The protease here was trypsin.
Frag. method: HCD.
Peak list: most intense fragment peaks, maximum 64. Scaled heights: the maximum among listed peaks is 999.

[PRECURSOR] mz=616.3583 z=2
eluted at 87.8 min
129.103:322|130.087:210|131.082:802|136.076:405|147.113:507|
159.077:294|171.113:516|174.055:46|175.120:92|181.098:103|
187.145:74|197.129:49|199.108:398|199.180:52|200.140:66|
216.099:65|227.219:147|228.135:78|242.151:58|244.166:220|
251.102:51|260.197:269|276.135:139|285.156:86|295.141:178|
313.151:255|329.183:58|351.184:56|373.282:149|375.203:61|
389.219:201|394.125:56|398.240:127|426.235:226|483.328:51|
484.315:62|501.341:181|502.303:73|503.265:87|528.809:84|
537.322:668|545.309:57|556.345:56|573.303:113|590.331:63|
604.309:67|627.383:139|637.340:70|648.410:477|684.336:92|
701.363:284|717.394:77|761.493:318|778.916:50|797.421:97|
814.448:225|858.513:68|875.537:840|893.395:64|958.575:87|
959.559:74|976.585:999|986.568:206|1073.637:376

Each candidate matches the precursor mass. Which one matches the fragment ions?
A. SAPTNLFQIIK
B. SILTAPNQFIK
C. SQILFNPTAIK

Answer: A, SAPTNLFQIIK.

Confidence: secure, 99%
Ions assigned: 976.585 y8, 875.537 y7, 131.082 a2, 537.322 y9(2+), 171.113 internal PT-28, 147.113 y1, 648.410 y5, 199.108 internal PT, 1073.637 y9, 129.103 y1-18, 761.493 y6, 159.077 b2, 701.363 internal PTNLFQ, 260.197 y2, 313.151 internal PTN, 426.235 internal PTNL, 130.087 y1-17, 389.219 internal LFQ, 501.341 y4, 295.141 internal PTN-18, 373.282 y3, 276.135 internal FQ, 573.303 internal PTNLF, 181.098 internal PT-18, 503.265 internal NLFQ, 958.575 y8-18, 528.809 y9-17(2+), 228.135 a3, 959.559 y8-17, 502.303 internal LFQI, 858.513 y7-17, 216.099 internal TN, 484.315 y4-17, 375.203 internal NLF, 242.151 internal QI, 329.183 internal TNL, 483.328 y4-18